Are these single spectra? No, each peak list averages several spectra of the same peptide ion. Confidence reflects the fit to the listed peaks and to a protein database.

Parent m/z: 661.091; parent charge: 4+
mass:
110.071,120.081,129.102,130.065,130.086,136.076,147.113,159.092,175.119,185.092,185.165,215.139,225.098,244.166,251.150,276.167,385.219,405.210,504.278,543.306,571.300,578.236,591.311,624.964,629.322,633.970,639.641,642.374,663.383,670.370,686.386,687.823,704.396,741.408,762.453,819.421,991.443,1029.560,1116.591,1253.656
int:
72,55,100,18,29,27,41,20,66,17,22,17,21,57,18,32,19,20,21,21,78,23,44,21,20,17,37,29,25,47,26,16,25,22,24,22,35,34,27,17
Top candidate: RDLWVASSC(cam)SLLHSPIDLSVETR, 99%
Mods: carbamidomethylation on C9
Chemical formula: C114H185N33O37S
Share of listed intensity explained: 54%
Bonds covered: 14 of 22
From protein: 5-methyltetrahydropteroyltriglutamate--homocysteine methyltransferase (metE, P25665)
Protein positions: 315-337
Taxon: Escherichia coli
Residues whose order the peaks leave open: R1-L3, S7-L12, P15-I16
Fragment ions:
y1	175.119
y2	276.167
y3	405.210
y4	504.278
y5	591.311
y6	704.396
y7	819.421
y9	1029.560
y10	1116.591
y11	1253.656
b3	385.219
b4	571.300
b5	670.370
b6	741.408
y6-H2O	686.386
a4	543.306
a5	642.374
int SP	185.092
int HS	225.098
int LH	251.150
Imm-H	110.071
Imm-W	159.092

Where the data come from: The material is from Escherichia coli. Dissociation method: HCD.